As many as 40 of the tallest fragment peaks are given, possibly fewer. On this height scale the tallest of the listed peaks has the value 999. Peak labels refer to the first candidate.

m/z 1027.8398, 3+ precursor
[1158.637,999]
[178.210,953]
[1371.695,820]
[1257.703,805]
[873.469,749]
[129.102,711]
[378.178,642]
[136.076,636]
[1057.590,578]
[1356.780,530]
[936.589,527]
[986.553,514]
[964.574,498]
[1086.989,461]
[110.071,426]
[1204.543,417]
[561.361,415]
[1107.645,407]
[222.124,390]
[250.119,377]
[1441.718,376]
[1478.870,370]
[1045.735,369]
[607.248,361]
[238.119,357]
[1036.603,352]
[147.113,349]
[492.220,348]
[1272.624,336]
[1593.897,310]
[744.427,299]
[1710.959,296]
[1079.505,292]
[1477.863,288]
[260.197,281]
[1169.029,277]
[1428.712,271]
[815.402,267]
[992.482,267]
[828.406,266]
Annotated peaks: none
Proposed peptides: no peptide assigned
Observed mass: 3080.498 Da

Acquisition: Material from Borreliella burgdorferi was analysed. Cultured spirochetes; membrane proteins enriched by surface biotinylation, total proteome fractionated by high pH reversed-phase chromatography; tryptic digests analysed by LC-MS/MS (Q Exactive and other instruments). Experimental condition: run type: fraction series; strain: B31-5A4; extract: total proteome, high pH reversed-phase fractionation; fraction: fraction 9.